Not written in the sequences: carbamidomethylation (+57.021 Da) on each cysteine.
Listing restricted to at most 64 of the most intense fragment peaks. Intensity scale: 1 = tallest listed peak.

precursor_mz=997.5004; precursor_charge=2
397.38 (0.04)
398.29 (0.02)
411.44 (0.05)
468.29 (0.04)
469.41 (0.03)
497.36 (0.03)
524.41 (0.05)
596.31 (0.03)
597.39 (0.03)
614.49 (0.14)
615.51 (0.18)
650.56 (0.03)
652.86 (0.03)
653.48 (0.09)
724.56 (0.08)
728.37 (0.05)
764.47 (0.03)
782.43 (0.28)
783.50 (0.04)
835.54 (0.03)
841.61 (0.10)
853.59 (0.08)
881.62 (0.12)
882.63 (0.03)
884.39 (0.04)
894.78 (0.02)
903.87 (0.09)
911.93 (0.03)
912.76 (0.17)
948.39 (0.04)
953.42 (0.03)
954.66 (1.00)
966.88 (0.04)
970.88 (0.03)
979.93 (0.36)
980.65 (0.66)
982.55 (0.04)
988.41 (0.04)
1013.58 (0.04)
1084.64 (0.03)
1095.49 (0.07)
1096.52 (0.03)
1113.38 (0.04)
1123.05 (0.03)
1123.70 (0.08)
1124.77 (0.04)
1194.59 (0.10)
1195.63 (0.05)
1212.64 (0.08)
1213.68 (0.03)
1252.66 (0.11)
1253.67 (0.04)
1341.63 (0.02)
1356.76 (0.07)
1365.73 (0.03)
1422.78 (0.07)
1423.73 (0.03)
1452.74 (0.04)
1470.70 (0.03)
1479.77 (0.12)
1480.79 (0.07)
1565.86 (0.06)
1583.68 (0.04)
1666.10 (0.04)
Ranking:
- VAGTGEGGLEELVEELNSGK[+6.0201], 99%
Calculated mass: 1992.9947 Da
Mass error: -4.2 ppm
Backbone bonds with an ion: 11 of 19
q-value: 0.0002
Protein match: Drebrin-like protein (Dbnl, Q62418)
Taxon: Mus musculus
Order not shown by the fragments: V1-A2, G3-E6, E11-L12, N17-K20
Identified fragments:
  524.41 y5
  653.48 y6
  782.43 y7
  881.62 y8
  1123.70 y10
  1252.66 y11
  1365.73 y12
  1422.78 y13
  1479.77 y14
  912.76 y18²⁺
  1212.64 b13
  1341.63 b14
  1470.70 b15
  1583.68 b16
  764.47 y7-H2O
  497.36 b6-H2O
  982.55 b11-H2O
  1095.49 b12-H2O
  1194.59 b13-H2O
  1452.74 b15-H2O
  1565.86 b16-H2O
  783.50 y7 13C
  882.63 y8 13C
  1096.52 b12-H2O 13C
  1124.77 y10 13C
  1195.63 b13-H2O 13C
  1213.68 b13 13C
  1253.67 y11 13C
  1423.73 y13 13C
  1480.79 y14 13C

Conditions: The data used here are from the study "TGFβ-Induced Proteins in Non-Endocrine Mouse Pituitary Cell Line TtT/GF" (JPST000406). Taxon: Mus musculus. Recorded for this sample: strain: TtT/GF; material: cultured cells; silac mix: vehicle (light) and TGFβ (heavy); fraction: fraction 2. Digest: trypsin. The instrument in this experiment was LTQ Orbitrap. Low-resolution MS/MS; allow 0.5 m/z on fragment masses.